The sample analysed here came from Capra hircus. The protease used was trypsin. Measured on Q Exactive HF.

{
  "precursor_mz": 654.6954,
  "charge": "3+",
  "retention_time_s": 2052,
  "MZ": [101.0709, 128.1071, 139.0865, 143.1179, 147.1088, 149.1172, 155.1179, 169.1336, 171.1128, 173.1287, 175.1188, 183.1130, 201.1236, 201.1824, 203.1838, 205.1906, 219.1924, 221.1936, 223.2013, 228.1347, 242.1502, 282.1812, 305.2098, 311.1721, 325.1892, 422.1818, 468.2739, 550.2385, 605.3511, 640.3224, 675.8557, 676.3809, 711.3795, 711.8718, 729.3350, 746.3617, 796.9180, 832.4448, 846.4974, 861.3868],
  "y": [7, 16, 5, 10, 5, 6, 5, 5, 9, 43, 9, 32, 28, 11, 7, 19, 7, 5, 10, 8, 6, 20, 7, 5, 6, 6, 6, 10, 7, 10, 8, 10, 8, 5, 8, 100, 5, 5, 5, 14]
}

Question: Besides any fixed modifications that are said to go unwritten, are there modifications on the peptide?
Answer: Yes. Modification list: an iTRAQ 8-plex tag on K9 and carbamidomethylation on C14.

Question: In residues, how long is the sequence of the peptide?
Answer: Number of residues: 16.

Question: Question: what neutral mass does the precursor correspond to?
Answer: The neutral mass is 1961.064 Da, from (m/z − 1.00728) × 3.

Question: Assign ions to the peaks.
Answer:
175.1188  y(1) +R
422.1818  y(3) +C[+57.0215]S
550.2385  y(4) +Q
746.3617  y(6) +PV
861.3868  y(7) +D
675.8557  y(9)^2+ +GK[+304.2054]
711.3795  y(10)^2+ +A
201.1236  b(2) +VT
729.3350  y(6)-NH3
183.1130  b(2)-H2O
282.1812  b(3)-H2O
173.1287  a(2)
143.1179  internal-VA-CO
171.1128  internal-VA
228.1347  internal-VQ
242.1502  internal-AGL
325.1892  internal-PVQ
101.0709  imm. Q
305.2098  tag ion

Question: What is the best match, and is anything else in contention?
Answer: VTVAGLAGK[+304.2054]DPVQC[+57.0215]SR
Match probability: 0.99

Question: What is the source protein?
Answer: protein deglycase (A0A8C2RPP3), residues 33 to 48 (not unique: other genes encoding it, 3).